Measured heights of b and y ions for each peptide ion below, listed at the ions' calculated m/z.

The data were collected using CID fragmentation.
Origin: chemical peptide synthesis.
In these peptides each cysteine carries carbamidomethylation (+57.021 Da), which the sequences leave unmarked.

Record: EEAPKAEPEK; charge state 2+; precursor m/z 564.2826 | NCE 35
259.092 1 b2
373.208 10 y3
399.721 5 y7(2+)
426.709 2 b8(2+)
435.240 15 y8(2+)
491.230 2 b9(2+)
499.761 5 y9(2+)
502.251 2 y4
555.277 100 b5
573.288 3 y5
755.357 4 b7
798.436 11 y7
869.473 3 y8
981.452 2 b9

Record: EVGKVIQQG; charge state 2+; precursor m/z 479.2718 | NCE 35
204.098 58 y2
229.118 9 b2
257.155 12 b5(2+)
332.156 100 y3
365.216 14 y7(2+)
377.727 23 b7(2+)
414.235 5 b4
441.756 28 b8(2+)
445.241 28 y4
513.303 5 b5
544.309 40 y5
626.387 16 b6
729.425 44 y7
754.446 23 b7

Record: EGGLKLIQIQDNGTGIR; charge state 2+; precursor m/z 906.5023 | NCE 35
357.177 3 b4
485.272 6 b5
503.294 8 y5
598.356 25 b6
617.337 75 y6
683.870 6 b13(2+)
711.440 36 b7
728.418 25 y13(2+)
732.363 28 y7
784.960 11 y14(2+)
813.470 11 y15(2+)
839.499 19 b8
841.981 53 y16(2+)
860.422 58 y8
952.583 17 b9
973.506 58 y9
1080.641 8 b10
1101.565 100 y10
1195.668 50 b11
1214.649 97 y11
1309.711 6 b12
1327.733 81 y12
1455.828 6 y13
1637.886 6 b16

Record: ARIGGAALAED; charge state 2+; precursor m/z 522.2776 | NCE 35
228.146 2 b2
263.087 10 y2
334.124 16 y3
341.230 2 b3
355.719 7 b8(2+)
391.238 23 b9(2+)
398.251 3 b4
447.209 18 y4
455.272 2 b5
455.759 100 b10(2+)
486.759 1 y10(2+)
597.347 15 b7
646.304 2 y7
703.326 1 y8
710.431 46 b8
781.468 48 b9
816.410 4 y9
910.510 4 b10

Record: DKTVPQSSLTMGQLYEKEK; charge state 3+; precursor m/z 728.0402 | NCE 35
244.129 3 b2
345.177 2 b3
404.250 2 y3
444.245 6 b4
533.293 1 y4
563.284 2 y9(2+)
594.800 1 b11(2+)
613.808 2 y10(2+)
669.357 2 b6
670.350 7 y11(2+)
687.340 2 b13(2+)
696.356 9 y5
713.866 3 y12(2+)
757.382 3 y13(2+)
809.440 3 y6
821.411 1 y14(2+)
869.938 100 y15(2+)
919.472 28 y16(2+)
937.499 2 y7
969.996 51 y17(2+)
994.520 4 y8
1018.504 5 b18(2+)
1125.561 2 y9
1226.609 1 y10

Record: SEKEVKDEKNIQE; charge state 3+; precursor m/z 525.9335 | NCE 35
217.082 6 b2
276.119 5 y2
316.174 1 y5(2+)
345.177 3 b3
351.195 5 b6(2+)
408.709 16 b7(2+)
438.209 3 y7(2+)
473.230 12 b8(2+)
474.219 18 b4
502.256 7 y8(2+)
503.246 5 y4
537.277 3 b9(2+)
551.791 13 y9(2+)
573.288 11 b5
594.299 5 b10(2+)
616.312 8 y10(2+)
631.341 4 y5
650.841 29 b11(2+)
680.359 44 y11(2+)
701.383 5 b6
714.870 100 b12(2+)
744.881 2 y12(2+)
760.384 6 y6
816.410 2 b7
875.411 8 y7
945.452 2 b8